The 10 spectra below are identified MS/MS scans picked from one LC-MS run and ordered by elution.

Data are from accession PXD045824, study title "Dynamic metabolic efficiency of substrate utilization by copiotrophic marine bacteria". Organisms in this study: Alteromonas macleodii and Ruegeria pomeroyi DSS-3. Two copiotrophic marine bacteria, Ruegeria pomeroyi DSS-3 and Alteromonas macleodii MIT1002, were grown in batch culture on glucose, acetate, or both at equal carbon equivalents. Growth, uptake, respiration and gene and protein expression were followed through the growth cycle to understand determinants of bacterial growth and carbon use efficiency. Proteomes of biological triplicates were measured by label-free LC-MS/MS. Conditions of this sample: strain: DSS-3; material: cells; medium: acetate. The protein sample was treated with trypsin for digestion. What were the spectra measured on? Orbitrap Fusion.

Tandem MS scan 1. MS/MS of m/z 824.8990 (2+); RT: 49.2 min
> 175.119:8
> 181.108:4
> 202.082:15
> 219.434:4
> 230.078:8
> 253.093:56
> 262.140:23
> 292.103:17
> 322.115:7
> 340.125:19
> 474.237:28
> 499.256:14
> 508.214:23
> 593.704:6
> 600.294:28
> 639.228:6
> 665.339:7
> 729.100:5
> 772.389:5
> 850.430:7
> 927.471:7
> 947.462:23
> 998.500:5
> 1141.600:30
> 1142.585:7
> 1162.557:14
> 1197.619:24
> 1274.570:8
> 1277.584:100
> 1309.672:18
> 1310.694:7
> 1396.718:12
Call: HDSPAPAGNAQVEIDK
Posterior probability: 0.90
Theoretical neutral mass: 1647.7853 Da
Backbone bonds with an ion: 5 of 15
Protein match: Acetyltransferase, GNAT family (SPO2063, Q5LRR2)
Precursor neutral mass: 1647.783 Da
Matched peaks: 262.14 -> y2, 1309.67 -> y13, 1396.72 -> y14, 253.09 -> b2, 340.13 -> b3, 508.21 -> b5, 1274.57 -> b13, 322.12 -> b3-H2O

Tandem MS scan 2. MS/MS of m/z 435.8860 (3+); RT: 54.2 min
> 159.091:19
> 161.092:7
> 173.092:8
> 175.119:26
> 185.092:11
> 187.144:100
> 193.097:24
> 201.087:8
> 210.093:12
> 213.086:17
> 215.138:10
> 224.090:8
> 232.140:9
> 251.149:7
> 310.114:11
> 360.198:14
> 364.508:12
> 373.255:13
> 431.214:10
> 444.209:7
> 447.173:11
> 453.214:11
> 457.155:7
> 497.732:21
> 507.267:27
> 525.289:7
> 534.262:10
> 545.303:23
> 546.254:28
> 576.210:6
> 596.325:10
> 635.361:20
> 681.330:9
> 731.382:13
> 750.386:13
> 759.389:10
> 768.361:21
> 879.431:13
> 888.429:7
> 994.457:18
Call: TIPDEDKFQGR
Posterior probability: 0.99
Theoretical neutral mass: 1304.6361 Da
Backbone bonds with an ion: 9 of 10
Protein match: DUF4389 domain-containing protein (SPO0456, Q5LW86)
Precursor neutral mass: 1304.636 Da
Matched peaks: 175.12 -> y1, 232.14 -> y2, 360.20 -> y3, 507.27 -> y4, 635.36 -> y5, 750.39 -> y6, 879.43 -> y7, 994.46 -> y8, 497.73 -> y8²⁺, 546.25 -> y9²⁺, 364.51 -> y9³⁺, 215.14 -> b2, 431.21 -> y7-H2O²⁺, 187.14 -> a2, 185.09 -> int(PD-CO), 213.09 -> int(PD), 457.16 -> int(PDED)
Probably mixed in: HGDHEWGDVVR (3+, m/z 436.20): 310.11 -> b3, 373.26 -> y3, 447.17 -> b4, 545.30 -> y5, 731.38 -> y6

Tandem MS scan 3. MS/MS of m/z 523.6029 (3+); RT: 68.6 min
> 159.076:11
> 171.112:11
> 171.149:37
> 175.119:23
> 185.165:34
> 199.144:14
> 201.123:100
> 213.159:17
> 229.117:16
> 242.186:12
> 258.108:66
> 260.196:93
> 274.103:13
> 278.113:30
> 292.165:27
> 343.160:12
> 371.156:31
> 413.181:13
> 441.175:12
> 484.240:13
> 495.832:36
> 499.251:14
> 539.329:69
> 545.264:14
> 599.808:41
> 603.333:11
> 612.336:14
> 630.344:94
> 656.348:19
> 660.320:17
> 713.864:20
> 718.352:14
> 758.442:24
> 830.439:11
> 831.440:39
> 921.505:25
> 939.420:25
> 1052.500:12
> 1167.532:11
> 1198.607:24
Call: AADIGGYYKPSADLK
Posterior probability: 0.99
Theoretical neutral mass: 1567.7882 Da
Backbone bonds with an ion: 7 of 14
Protein match: Isocitrate dehydrogenase [NADP] (icd, Q5LKR6)
Precursor neutral mass: 1567.787 Da
Matched peaks: 260.20 -> y2, 630.34 -> y6, 758.44 -> y7, 921.51 -> y8, 1198.61 -> y11, 599.81 -> y11²⁺, 656.35 -> y12²⁺, 713.86 -> y13²⁺, 258.11 -> b3, 242.19 -> y2-H2O, 612.34 -> y6-H2O, 274.10 -> int(SAD), 278.11 -> int(GGY), 343.16 -> int(DIGG), 371.16 -> int(PSAD), 441.18 -> int(GGYY), 484.24 -> int(PSADL)

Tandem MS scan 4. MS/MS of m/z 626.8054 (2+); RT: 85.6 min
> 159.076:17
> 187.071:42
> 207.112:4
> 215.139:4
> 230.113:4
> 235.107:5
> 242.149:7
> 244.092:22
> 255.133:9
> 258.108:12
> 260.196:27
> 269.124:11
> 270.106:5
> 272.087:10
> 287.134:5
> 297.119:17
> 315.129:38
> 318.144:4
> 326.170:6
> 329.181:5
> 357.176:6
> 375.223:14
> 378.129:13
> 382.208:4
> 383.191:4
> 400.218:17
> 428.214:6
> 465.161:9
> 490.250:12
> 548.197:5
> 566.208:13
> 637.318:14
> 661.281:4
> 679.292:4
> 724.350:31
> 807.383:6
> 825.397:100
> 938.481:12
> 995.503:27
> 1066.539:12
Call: ADAGITSFDDLK
Posterior probability: 0.99
Theoretical neutral mass: 1251.5983 Da
Backbone bonds with an ion: 9 of 11
Protein match: TRAP transporter solute receptor, TAXI family (SPO2187, Q5LRE3)
Precursor neutral mass: 1251.596 Da
Matched peaks: 260.20 -> y2, 375.22 -> y3, 490.25 -> y4, 637.32 -> y5, 724.35 -> y6, 825.40 -> y7, 938.48 -> y8, 995.50 -> y9, 1066.54 -> y10, 187.07 -> b2, 258.11 -> b3, 315.13 -> b4, 428.21 -> b5, 807.38 -> y7-H2O, 297.12 -> b4-H2O, 159.08 -> a2, 230.11 -> a3, 287.13 -> a4, 400.22 -> a5, 207.11 -> int(SF-CO), 215.14 -> int(IT), 235.11 -> int(SF), 242.15 -> int(AGI), 244.09 -> int(DAG), 357.18 -> int(DAGI), 378.13 -> int(FDD), 465.16 -> int(SFDD)

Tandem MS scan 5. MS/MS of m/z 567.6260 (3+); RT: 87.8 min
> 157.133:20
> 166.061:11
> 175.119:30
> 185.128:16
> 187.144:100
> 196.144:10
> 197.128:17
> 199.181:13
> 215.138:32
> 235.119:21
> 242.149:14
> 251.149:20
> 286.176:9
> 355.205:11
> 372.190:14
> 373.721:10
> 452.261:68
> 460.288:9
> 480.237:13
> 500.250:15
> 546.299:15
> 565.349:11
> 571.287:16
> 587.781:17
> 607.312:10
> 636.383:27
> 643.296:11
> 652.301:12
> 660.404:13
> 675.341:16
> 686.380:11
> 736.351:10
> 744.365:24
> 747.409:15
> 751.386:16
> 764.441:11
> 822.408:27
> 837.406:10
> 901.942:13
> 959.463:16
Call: LHPAFANLTEAEM[Oxidation]IK
Posterior probability: 0.90
Theoretical neutral mass: 1699.8603 Da
Backbone bonds with an ion: 5 of 14
Protein match: TRAP transporter solute receptor, TAXI family (SPO2187, Q5LRE3)
Precursor neutral mass: 1699.856 Da
Matched peaks: 607.31 -> y5, 736.35 -> y6, 837.41 -> y7, 251.15 -> b2, 751.39 -> b7

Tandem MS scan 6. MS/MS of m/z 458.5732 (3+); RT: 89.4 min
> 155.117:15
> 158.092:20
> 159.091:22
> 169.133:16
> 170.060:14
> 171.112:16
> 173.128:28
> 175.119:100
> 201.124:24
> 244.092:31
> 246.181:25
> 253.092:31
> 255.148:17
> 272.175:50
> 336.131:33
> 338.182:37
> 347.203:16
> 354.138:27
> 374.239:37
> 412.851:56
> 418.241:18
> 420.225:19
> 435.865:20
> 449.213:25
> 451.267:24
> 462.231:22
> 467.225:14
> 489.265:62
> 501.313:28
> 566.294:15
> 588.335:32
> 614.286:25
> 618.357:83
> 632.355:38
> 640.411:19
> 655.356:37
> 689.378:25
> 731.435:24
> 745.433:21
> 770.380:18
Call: DHTIFATVDGAVK
Posterior probability: 0.99
Theoretical neutral mass: 1372.6987 Da
Backbone bonds with an ion: 9 of 12
Protein match: Large ribosomal subunit protein bL27 (rpmA, Q5LRY1)
Precursor neutral mass: 1372.698 Da
Matched peaks: 246.18 -> y2, 374.24 -> y4, 489.27 -> y5, 588.34 -> y6, 689.38 -> y7, 253.09 -> b2, 354.14 -> b3, 467.23 -> b4, 614.29 -> b5, 336.13 -> b3-H2O, 449.21 -> b4-H2O, 244.09 -> int(DGA)

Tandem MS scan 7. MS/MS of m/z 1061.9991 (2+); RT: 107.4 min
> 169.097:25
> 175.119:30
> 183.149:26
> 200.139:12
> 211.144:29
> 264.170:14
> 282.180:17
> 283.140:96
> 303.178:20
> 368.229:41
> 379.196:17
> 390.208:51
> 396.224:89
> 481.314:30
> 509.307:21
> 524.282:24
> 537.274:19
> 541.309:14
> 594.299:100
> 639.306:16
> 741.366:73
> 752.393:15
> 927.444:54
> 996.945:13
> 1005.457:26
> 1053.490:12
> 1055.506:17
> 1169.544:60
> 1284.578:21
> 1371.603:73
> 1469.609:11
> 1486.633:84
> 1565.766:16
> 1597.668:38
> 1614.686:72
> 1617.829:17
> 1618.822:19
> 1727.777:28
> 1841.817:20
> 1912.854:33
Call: IPANLQDSDNQWFGFSQR
Posterior probability: 0.99
Theoretical neutral mass: 2121.9868 Da
Backbone bonds with an ion: 17 of 17
Protein match: Ferric iron ABC transporter, periplasmic ferric iron-binding protein (SPO3287, Q5LNC5)
Precursor neutral mass: 2121.984 Da
Matched peaks: 175.12 -> y1, 303.18 -> y2, 390.21 -> y3, 537.27 -> y4, 594.30 -> y5, 741.37 -> y6, 927.44 -> y7, 1055.51 -> y8, 1169.54 -> y9, 1284.58 -> y10, 1371.60 -> y11, 1486.63 -> y12, 1614.69 -> y13, 1727.78 -> y14, 1841.82 -> y15, 1912.85 -> y16, 1005.46 -> y17²⁺, 211.14 -> b2, 282.18 -> b3, 396.22 -> b4, 509.31 -> b5, 752.39 -> b7, 1469.61 -> y12-NH3, 1597.67 -> y13-NH3, 996.95 -> y17-NH3²⁺, 264.17 -> b3-H2O, 379.20 -> b4-NH3, 183.15 -> a2, 368.23 -> a4, 481.31 -> a5, 1053.49 -> precursor-NH3²⁺, 169.10 -> int(PA), 283.14 -> int(PAN), 524.28 -> int(PANLQ), 639.31 -> int(PANLQD)

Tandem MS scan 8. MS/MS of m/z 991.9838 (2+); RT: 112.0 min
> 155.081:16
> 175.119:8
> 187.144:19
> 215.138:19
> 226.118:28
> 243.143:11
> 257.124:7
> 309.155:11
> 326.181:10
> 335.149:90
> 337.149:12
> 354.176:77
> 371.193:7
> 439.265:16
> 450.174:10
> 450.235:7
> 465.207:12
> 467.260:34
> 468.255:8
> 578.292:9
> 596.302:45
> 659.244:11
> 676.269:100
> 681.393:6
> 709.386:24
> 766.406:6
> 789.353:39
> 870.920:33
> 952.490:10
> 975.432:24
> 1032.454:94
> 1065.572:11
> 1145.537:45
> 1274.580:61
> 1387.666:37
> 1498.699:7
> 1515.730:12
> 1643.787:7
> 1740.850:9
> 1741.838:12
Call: LEPGAQIEIGWLPEDC[Carbamidomethyl]R
Posterior probability: 0.99
Theoretical neutral mass: 1981.9568 Da
Backbone bonds with an ion: 13 of 16
Protein match: Spermidine/putrescine import ATP-binding protein PotA (potA, Q5LMU0)
Precursor neutral mass: 1981.953 Da
Matched peaks: 175.12 -> y1, 335.15 -> y2, 450.17 -> y3, 676.27 -> y5, 789.35 -> y6, 975.43 -> y7, 1032.45 -> y8, 1145.54 -> y9, 1274.58 -> y10, 1387.67 -> y11, 1515.73 -> y12, 1643.79 -> y14, 870.92 -> y15²⁺, 596.30 -> b6, 709.39 -> b7, 659.24 -> y5-NH3, 1498.70 -> y12-NH3, 450.24 -> b5-H2O, 578.29 -> b6-H2O, 215.14 -> a2, 681.39 -> a7, 155.08 -> int(PG), 226.12 -> int(PGA), 257.12 -> int(GAQ), 354.18 -> int(PGAQ), 371.19 -> int(QIE), 467.26 -> int(PGAQI)

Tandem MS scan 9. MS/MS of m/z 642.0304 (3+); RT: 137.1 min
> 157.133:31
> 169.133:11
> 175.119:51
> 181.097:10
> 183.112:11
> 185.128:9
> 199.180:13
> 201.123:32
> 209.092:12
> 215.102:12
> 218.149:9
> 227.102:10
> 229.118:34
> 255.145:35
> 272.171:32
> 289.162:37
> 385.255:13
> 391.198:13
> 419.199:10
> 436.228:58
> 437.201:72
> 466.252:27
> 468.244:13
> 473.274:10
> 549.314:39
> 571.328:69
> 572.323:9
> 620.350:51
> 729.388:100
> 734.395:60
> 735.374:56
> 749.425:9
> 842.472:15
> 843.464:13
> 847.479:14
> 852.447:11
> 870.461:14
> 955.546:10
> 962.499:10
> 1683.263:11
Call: VDGIEGVSLVLLSAGEIPR
Posterior probability: 0.99
Theoretical neutral mass: 1923.0677 Da
Backbone bonds with an ion: 7 of 18
Protein match: ATP phosphoribosyltransferase (SPO0669, Q5LVN1)
Precursor neutral mass: 1923.069 Da
Matched peaks: 175.12 -> y1, 272.17 -> y2, 385.26 -> y3, 729.39 -> y7, 842.47 -> y8, 215.10 -> b2, 870.46 -> b9, 255.15 -> y2-NH3, 852.45 -> b9-H2O

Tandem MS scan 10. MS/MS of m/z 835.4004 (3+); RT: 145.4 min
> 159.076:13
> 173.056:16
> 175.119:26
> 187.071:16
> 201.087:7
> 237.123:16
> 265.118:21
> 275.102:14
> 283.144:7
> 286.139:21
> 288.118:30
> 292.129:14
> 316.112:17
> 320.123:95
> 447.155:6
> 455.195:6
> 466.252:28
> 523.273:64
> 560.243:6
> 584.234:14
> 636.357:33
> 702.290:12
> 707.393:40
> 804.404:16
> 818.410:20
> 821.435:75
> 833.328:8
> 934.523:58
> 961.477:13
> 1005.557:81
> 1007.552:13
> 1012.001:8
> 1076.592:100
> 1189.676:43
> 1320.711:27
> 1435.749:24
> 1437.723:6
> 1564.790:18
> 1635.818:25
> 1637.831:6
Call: DGFYTGEVAEDMLAALNALGGPHR
Posterior probability: 0.99
Theoretical neutral mass: 2503.1802 Da
Backbone bonds with an ion: 17 of 23
Protein match: Gamma-glutamyltranspeptidase, putative (SPO3411, Q5LN01)
Precursor neutral mass: 2503.179 Da
Matched peaks: 175.12 -> y1, 466.25 -> y4, 523.27 -> y5, 636.36 -> y6, 707.39 -> y7, 821.44 -> y8, 934.52 -> y9, 1005.56 -> y10, 1076.59 -> y11, 1189.68 -> y12, 1320.71 -> y13, 1435.75 -> y14, 1564.79 -> y15, 1635.82 -> y16, 818.41 -> y16²⁺, 173.06 -> b2, 320.12 -> b3, 584.23 -> b5, 804.40 -> y8-NH3, 292.13 -> a3, 159.08 -> int(TG), 187.07 -> int(GE), 201.09 -> int(AE), 237.12 -> int(YT-CO), 265.12 -> int(YT), 286.14 -> int(GEV), 288.12 -> int(TGE), 316.11 -> int(AED), 447.16 -> int(AEDM)